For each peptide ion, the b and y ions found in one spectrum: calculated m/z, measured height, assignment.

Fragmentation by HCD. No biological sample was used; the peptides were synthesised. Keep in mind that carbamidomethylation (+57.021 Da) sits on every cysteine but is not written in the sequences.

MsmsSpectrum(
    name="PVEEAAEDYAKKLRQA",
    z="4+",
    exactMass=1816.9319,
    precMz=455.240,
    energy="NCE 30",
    mz=[197.128, 326.171, 326.535, 364.877, 372.248, 374.215, 407.767, 407.891, 431.570, 455.214, 487.299, 489.298, 498.263, 526.251, 546.812, 597.288, 611.333, 615.394, 646.852, 682.370, 743.489, 811.413, 814.526],
    h=[200, 260, 60, 50, 100, 60, 160, 30, 50, 569, 190, 410, 80, 430, 839, 120, 999, 290, 480, 130, 140, 40, 80],
    annotation=["b2+", "b3+", "y8+++", "y9+++", "y6++", "y3+", "y7++", "y10+++", "y11+++", "b4+", "y4+", "y8++", "y13+++", "b5+", "y9++", "b6+", "y10++", "y5+", "y11++", "y12++", "y6+", "y14++", "y7+"]
)

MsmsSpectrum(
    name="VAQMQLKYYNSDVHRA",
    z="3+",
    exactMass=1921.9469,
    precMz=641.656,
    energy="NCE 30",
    mz=[171.113, 299.171, 383.215, 399.696, 482.283, 597.310, 626.807, 683.349, 684.342, 747.378, 798.385, 812.899, 876.928, 912.446, 961.449, 962.513, 1124.512, 1252.607],
    h=[461, 365, 230, 115, 327, 672, 269, 269, 346, 288, 384, 999, 538, 500, 192, 173, 365, 173],
    annotation=["b2+", "b3+", "y3+", "y7++", "y4+", "y5+", "y10++", "y11++", "y6+", "y12++", "y7+", "y13++", "y14++", "y15++", "y8+", "b8+", "y9+", "y10+"]
)

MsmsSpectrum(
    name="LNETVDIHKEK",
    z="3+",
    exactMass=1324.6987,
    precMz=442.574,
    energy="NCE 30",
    mz=[147.113, 228.134, 271.158, 276.155, 327.700, 385.214, 404.250, 434.748, 485.272, 541.309, 549.793, 590.304, 606.815, 654.393, 672.320, 769.420, 868.489, 969.536],
    h=[390, 460, 120, 250, 390, 270, 410, 450, 450, 959, 340, 80, 539, 420, 20, 999, 410, 440],
    annotation=["y1+", "b2+", "y4++", "y2+", "y5++", "y6++", "y3+", "y7++", "y8++", "y4+", "y9++", "b10++", "y10++", "y5+", "b6+", "y6+", "y7+", "y8+"]
)